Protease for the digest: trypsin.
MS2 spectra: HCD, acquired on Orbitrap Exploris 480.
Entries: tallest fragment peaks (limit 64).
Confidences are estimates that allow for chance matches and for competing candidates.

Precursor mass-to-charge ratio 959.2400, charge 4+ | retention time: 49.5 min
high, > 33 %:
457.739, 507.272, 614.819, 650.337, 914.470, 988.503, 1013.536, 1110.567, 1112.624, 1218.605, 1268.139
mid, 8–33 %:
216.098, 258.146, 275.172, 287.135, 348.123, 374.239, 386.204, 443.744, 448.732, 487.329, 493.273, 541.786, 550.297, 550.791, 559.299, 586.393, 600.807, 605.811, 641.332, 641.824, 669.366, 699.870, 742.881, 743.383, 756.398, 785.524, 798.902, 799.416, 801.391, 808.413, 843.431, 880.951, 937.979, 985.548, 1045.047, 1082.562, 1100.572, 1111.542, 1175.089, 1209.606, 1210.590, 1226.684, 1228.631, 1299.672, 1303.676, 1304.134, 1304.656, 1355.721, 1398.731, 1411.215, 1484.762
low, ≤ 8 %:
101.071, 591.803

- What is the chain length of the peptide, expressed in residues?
  Residues: 35.

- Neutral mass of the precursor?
  The expression (m/z − 1.00728) × 4 evaluates to 3832.931 Da.

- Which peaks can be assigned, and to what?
  101.071 = Q immonium, 216.098 = internal SQ, 258.146 = y2-NH3+, 275.172 = y2+, 287.135 = internal SQA, 348.123 = internal SEM, 374.239 = y3+, 386.204 = internal AVSQ, 448.732 = b9-H2O++, 457.739 = b9++, 487.329 = y4+, 507.272 = b10++, 541.786 = b11-H2O++, 550.791 = b11++, 586.393 = y5+, 605.811 = b12-H2O++, 614.819 = b12++, 641.332 = b13-H2O++, 641.824 = b13-NH3++, 650.337 = b13++, 669.366 = b6+, 699.870 = b14++, 742.881 = y13++, 743.383 = b15++, 756.398 = b7+, 785.524 = y7+, 798.902 = b16-H2O++, 799.416 = y14++, 843.431 = b8+, 880.951 = y15++, 914.470 = b9+, 937.979 = y16++, 985.548 = a10+, 988.503 = y17++, 1013.536 = b10+, 1045.047 = y18++, 1082.562 = b11-H2O+, 1100.572 = b11+, 1110.567 = y19++, 1112.624 = y10+, 1175.089 = y20++, 1209.606 = y21-H2O++, 1218.605 = y21++, 1226.684 = y11+, 1228.631 = b12+, 1268.139 = y22++, 1299.672 = b13+, 1355.721 = y12+, 1398.731 = b14+, 1411.215 = y25++, 1484.762 = y13+

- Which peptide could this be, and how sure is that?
    LGNREVSSAVSQAVSEMLTNYLEENPDDAKVIVQK (firm)